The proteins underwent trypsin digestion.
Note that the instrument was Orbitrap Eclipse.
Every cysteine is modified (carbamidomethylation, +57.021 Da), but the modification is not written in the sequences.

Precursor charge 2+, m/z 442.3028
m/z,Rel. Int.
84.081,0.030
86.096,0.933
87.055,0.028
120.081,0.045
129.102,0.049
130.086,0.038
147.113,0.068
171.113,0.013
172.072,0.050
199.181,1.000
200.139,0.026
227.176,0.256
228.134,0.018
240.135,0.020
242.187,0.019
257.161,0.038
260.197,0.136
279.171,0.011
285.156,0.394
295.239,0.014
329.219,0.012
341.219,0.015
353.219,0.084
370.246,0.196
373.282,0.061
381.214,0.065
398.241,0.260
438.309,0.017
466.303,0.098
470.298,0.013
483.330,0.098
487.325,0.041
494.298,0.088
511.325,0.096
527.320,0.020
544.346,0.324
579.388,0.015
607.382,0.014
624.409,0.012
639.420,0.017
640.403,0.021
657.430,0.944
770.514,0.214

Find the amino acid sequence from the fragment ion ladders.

Taking the precursor at m/z 442.3028 with its charge of 2+, we get a neutral mass of 882.591 Da.

The y ladder begins at 19.018 (water plus a proton) and is read from the C-terminus:
y1 147.113: +128.095 = K
y2 260.197: +113.084 = L/I
y3 373.282: +113.085 = L/I
y4 487.325: +114.043 = N
y5 544.346: +57.021 = G
y6 657.430: +113.084 = L/I
y7 770.514: +113.084 = L/I
Delta (MH+ - last y): 113.08 = L/I

b series from the N-terminal end, starting value H+ (1.007):
b2 227.176: +226.169 = a gap consistent with L/I + L/I
b? 511.325: +284.149 = a gap that could be Q + R
b? 624.409: +113.084 = L/I
MH+ minus water minus the last b ion: 241.18 = a gap that could be K + L/I

The peptide in the match is LLLGNLLK, at 882.590 Da by calculation. Note that the steps do not separate L from I.

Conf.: 99%
Labelled peaks: 147.113 = y1 | 260.197 = y2 | 373.282 = y3 | 487.325 = y4 | 544.346 = y5 | 657.430 = y6 | 329.219 = y6²⁺ | 770.514 = y7 | 227.176 = b2 | 511.325 = b5 | 624.409 = b6 | 129.102 = y1-H2O | 130.086 = y1-NH3 | 242.187 = y2-H2O | 470.298 = y4-NH3 | 527.320 = y5-NH3 | 640.403 = y6-NH3 | 494.298 = b5-NH3 | 607.382 = b6-NH3 | 199.181 = a2 | 483.330 = a5 | 171.113 = LG internal | 172.072 = GN internal | 200.139 = NL-CO internal | 228.134 = NL internal | 285.156 = LGN internal | 341.219 = NLL internal | 398.241 = LLGN internal | 84.081 = imm. K-NH3 | 86.096 = imm. L/I | 87.055 = imm. N